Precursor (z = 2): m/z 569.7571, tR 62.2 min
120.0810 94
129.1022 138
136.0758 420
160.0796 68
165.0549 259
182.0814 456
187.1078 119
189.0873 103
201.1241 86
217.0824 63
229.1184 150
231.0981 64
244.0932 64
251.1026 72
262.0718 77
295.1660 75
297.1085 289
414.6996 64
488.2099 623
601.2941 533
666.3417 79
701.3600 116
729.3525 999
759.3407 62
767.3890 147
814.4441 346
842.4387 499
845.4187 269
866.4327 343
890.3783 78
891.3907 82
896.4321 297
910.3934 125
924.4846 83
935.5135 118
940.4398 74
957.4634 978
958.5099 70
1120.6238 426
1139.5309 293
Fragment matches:
  201.1241 a2
  229.1184 b2
  759.3407 b6
  890.3783 b7
  910.3934 y7
Peptide call: VENERMMMV
Posterior probability: 0.70
Also possible: VERNVEDDY [0.05]
The evidence is split between these peptides.
Measured neutral mass: 1137.500 Da

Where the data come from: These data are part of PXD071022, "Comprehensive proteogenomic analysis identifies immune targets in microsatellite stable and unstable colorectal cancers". Taxonomy: Homo sapiens. The sample: material: primary tumor tissue (large intestine); clinical group: mucinous adenocarcinoma; extract: HLA class I peptides (W6/32 immunoprecipitation). The spectra come from peptides that were not subjected to protease digestion. Recorded on Orbitrap Ascend.